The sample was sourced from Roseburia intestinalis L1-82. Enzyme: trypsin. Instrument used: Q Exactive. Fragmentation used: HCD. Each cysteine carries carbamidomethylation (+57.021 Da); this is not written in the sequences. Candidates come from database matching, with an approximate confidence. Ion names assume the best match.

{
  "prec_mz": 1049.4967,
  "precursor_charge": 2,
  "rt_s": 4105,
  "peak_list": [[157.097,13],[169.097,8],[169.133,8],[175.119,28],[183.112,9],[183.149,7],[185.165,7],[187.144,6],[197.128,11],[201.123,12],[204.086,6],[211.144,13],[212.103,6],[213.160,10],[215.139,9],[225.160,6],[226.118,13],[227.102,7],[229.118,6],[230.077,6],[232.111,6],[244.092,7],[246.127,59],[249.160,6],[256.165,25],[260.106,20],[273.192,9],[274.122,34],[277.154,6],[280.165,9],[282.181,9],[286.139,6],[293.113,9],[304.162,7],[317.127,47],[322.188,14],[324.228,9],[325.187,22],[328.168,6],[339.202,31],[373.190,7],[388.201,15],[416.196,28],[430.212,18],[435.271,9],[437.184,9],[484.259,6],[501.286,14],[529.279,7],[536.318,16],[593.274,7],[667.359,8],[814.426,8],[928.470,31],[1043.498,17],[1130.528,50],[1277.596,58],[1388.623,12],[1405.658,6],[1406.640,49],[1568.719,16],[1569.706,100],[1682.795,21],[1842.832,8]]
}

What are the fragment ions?
175.119 (y1) | 322.188 (y2) | 435.271 (y3) | 536.318 (y4) | 667.359 (y5) | 814.426 (y6) | 928.470 (y7) | 1043.498 (y8) | 1130.528 (y9) | 1277.596 (y10) | 1406.640 (y11) | 1569.706 (y12) | 1682.795 (y13) | 1842.832 (y14) | 157.097 (b2) | 256.165 (b3) | 416.196 (b4) | 529.279 (b5) | 1388.623 (y11-H2O) | 388.201 (a4) | 501.286 (a5) | 187.144 (int(TL-CO)) | 197.128 (int(TL-H2O)) | 215.139 (int(TL)) | 230.077 (int(DN)) | 232.111 (int(VC-CO)) | 246.127 (int(CI-CO)) | 249.160 (int(IY-CO)) | 260.106 (int(VC)) | 274.122 (int(CI)) | 277.154 (int(IY)) | 293.113 (int(YQ[Deamidated])) | 317.127 (int(GVC)) | 373.190 (int(VCI)) | 430.212 (int(GVCI)) | 437.184 (int(CIY))

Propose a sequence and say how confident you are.
VGVCIYQ[Deamidated]FSDNFMTLFR
Assignment confidence: 98%
Runners-up: n/a

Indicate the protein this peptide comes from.
D-galactose/methyl-galactoside binding periplasmic protein MglB (mglB_1, C7G6J4), residues 80 to 96.